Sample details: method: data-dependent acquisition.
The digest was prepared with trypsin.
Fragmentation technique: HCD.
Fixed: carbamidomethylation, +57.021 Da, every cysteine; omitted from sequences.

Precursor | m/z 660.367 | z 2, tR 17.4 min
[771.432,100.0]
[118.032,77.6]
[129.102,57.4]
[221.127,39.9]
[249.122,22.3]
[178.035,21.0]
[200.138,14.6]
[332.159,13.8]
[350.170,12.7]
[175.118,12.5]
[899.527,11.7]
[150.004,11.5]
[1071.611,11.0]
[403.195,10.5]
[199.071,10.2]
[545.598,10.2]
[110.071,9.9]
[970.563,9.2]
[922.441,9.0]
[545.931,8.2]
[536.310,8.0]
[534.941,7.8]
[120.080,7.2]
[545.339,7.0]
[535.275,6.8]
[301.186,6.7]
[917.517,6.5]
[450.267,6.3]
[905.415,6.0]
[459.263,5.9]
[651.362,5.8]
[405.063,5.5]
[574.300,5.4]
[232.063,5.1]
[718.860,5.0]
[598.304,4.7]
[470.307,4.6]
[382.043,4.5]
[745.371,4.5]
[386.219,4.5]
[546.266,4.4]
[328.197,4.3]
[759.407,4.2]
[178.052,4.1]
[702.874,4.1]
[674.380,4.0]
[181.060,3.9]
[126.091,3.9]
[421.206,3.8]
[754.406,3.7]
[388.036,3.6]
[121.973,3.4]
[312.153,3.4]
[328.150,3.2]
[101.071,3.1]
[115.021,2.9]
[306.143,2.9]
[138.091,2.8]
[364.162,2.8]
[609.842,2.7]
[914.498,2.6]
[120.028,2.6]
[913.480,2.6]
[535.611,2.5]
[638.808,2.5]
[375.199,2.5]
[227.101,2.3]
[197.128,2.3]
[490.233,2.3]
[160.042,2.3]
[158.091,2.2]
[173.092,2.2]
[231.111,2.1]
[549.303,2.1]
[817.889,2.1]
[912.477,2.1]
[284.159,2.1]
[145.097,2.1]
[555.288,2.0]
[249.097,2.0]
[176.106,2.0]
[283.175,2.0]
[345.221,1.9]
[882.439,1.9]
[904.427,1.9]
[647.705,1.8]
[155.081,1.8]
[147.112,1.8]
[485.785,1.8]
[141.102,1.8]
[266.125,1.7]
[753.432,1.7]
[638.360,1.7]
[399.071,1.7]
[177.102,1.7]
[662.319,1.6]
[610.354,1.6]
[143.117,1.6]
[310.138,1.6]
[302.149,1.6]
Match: TFTAKPETVK[Acetyl]R, probable, 90%
Bond coverage: 9 of 10
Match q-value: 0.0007
Observed mass: 1318.719 Da
Fragment assignments:
ion	m/z
imm. F	120.080
imm. K(ac)-NH3	126.091
imm. K(ac)	143.117
int(TA-CO)	145.097
int(TA-H2O)	155.081
y1-NH3	158.091
int(TA)	173.092
y1	175.118
int(AK)	200.138
a2	221.127
int(PE)	227.101
b2-H2O	231.111
b2	249.122
int(TAK-H2O)	283.175
int(TAK)	301.186
int(PET-H2O)	310.138
int(PET)	328.150
y2-NH3	328.197
b3-H2O	332.159
y2	345.221
b3	350.170
y6++	386.219
b4-H2O	403.195
b4	421.206
y7++	450.267
y8++	485.785
y9++	536.310
y4	545.339
b5	549.303
y10++	609.842
p-H2O++	651.362
y5	674.380
y6-NH3	754.406
y6	771.432
y7	899.527
y8	970.563
y9	1071.611